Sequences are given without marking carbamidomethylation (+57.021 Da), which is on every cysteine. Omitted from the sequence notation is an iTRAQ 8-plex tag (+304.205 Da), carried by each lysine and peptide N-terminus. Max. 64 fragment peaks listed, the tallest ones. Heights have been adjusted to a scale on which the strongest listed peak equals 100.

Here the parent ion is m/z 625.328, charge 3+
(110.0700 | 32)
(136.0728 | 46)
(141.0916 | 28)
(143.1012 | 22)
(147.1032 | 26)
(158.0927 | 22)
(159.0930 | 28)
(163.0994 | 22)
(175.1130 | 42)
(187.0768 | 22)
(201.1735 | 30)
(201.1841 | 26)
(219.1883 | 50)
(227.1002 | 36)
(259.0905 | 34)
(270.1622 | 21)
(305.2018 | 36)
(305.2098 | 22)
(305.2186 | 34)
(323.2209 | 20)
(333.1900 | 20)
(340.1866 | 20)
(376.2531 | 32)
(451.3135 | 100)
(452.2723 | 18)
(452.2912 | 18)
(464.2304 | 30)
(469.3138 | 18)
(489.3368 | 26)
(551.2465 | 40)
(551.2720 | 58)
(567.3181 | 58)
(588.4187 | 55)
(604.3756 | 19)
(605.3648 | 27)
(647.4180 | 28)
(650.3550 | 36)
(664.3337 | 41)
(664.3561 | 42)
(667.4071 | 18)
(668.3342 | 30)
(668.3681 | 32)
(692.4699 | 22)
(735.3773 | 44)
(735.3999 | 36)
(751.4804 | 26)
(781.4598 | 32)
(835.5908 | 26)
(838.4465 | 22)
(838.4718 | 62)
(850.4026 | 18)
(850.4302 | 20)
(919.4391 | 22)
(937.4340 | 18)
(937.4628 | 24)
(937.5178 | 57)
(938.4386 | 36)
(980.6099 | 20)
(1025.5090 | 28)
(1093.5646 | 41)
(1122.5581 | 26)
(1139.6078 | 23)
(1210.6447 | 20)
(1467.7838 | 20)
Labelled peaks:
m/z 333.1900: y3+
m/z 464.2304: y4+
m/z 664.3337: y6+
m/z 735.3773: y7+
m/z 850.4026: y8+
m/z 937.4340: y9+
m/z 452.2723: b1+
m/z 567.3181: b2+
m/z 668.3681: b3+
m/z 838.4718: b5+
m/z 937.5178: b6+
m/z 1139.6078: b8+
m/z 1210.6447: b9+
m/z 158.0927: y1-NH3+
m/z 919.4391: y9-H2O+
m/z 650.3550: b3-H2O+
m/z 1122.5581: b8-NH3+
Possible peptides:
1. FN[+0.9840]TIGVSDAISMGTR: near certain
Modified residues: deamidation on N2
Cleavages seen: 10 of 14
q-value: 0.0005
Observed mass: 1872.962 Da
Order not shown by the fragments: I4-G5, I10-S11, G13-R15

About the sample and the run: The sample was obtained from Arachis hypogaea. Recorded for this sample: run type: fraction series; material: shell; extract: high-pH reversed-phase peptide fraction; itraq channels: mixed treatment conditions. The proteins underwent trypsin digestion. MS instrument: TripleTOF 5600.